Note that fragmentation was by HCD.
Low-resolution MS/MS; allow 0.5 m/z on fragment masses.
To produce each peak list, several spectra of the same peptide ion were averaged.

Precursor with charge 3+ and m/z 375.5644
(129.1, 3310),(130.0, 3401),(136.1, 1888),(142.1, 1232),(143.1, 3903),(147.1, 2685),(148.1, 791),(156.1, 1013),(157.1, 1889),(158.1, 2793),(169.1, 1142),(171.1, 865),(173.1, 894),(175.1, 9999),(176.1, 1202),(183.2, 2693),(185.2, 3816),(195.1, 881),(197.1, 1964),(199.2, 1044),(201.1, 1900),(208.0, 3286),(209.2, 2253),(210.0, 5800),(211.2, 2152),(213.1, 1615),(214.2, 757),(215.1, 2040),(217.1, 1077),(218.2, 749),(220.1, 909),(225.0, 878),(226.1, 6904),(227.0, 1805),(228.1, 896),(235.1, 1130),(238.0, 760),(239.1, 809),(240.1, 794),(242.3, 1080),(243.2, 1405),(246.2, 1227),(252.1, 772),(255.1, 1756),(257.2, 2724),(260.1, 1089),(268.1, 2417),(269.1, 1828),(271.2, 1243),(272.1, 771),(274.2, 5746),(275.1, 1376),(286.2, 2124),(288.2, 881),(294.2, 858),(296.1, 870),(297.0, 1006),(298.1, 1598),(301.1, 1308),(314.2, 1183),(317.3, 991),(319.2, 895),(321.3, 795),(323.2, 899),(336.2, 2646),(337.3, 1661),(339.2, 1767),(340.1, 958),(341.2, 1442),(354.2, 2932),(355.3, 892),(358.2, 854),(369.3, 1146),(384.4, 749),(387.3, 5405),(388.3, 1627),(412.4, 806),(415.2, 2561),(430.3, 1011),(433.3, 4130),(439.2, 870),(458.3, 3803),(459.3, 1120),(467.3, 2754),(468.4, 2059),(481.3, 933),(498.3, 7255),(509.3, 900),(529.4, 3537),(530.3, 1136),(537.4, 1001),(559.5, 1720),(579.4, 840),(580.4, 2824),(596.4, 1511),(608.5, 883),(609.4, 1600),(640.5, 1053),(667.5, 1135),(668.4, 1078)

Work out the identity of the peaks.
y1 = 175.1, y2 = 274.2, y3 = 387.3, y4 = 458.3, y5 = 529.4, b2 = 226.1, b3 = 354.2, b4 = 467.3, b5 = 596.4, b6 = 667.5, y1-H2O = 157.1, b3-H2O = 336.2, b3 isotope = 355.3, y3 isotope = 388.3, y4 isotope = 459.3, y5 isotope = 530.3

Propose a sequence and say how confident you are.
KPQIEAAIVR
Est. probability: 0.99
Not ruled out: none in contention

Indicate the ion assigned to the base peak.
m/z 175.1 = y1; the last residue (R), charge 1+.

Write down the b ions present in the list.
b2, b3, b4, b5 and b6.

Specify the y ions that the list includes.
y1, y2, y3, y4 and y5.